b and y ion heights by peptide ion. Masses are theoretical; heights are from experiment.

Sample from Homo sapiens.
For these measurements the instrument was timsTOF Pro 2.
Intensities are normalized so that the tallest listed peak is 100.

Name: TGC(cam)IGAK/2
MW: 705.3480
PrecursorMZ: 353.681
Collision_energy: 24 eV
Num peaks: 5
275.1714 17 y3
319.1071 11 b3
388.2554 23 y4
548.2861 58 y5
605.3076 100 y6

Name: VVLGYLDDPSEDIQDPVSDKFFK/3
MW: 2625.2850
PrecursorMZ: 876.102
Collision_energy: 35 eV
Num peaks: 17
199.1441 11 b2
369.2496 18 b4
532.3130 69 b5
605.8088 24 y10++
645.3970 42 b6
827.9016 79 y14++
876.4280 37 y15++
933.9415 23 y16++
967.5247 22 y8
991.4549 16 y17++
1047.9969 22 y18++
1059.5356 82 b10
1082.5516 58 y9
1129.5286 21 y19++
1158.0393 18 y20++
1214.5814 100 y21++
1303.6052 41 b12

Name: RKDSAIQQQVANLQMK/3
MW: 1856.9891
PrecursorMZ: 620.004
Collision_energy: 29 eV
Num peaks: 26
278.1533 7 y2
279.6534 39 b5++
336.1954 7 b6++
400.2303 34 b3
406.2119 14 y3
464.2540 61 b8++
487.2623 14 b4
519.2960 33 y4
528.2833 100 b9++
530.2844 17 y9++
558.2994 44 b5
577.8174 53 b10++
594.3137 83 y10++
633.3389 66 y5
670.3575 18 b12++
671.3835 45 b6
686.3743 13 y12++
704.3760 70 y6
787.4037 6 y14++
799.4421 41 b7
803.4444 81 y7
927.5007 6 b8
931.5030 24 y8
1055.5592 28 b9
1059.5615 8 y9
1154.6277 43 b10

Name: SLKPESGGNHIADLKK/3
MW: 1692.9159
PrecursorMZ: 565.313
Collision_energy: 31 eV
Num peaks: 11
275.2078 49 y2
388.2918 100 y3
503.3188 84 y4
526.7960 22 y10++
574.3559 63 y5
683.3597 51 y13++
687.4399 47 y6
824.4988 22 y7
938.5418 73 y8
1268.6593 22 y12
1306.6385 53 b13

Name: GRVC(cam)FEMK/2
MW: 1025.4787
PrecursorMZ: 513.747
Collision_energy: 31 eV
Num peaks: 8
278.1533 58 y2
407.1959 18 y3
473.2289 28 b4
554.2643 35 y4
620.2973 38 b5
749.3399 100 b6
813.3633 26 y6
880.3804 17 b7

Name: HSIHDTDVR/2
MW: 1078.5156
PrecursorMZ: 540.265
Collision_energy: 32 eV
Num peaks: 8
225.0982 100 b2
274.1874 52 y2
338.1823 99 b3
490.2620 59 y4
590.2681 61 b5
742.3478 29 y6
855.4319 97 y7
942.4639 61 y8

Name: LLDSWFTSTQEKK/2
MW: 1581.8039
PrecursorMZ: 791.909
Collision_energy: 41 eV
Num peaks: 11
275.2078 95 y2
342.2024 100 b3
404.2504 38 y3
532.3090 33 y4
633.3566 61 y5
720.3887 17 y6
821.4363 59 y7
968.5048 69 y8
1154.5841 47 y9
1241.6161 70 y10
1356.6431 45 y11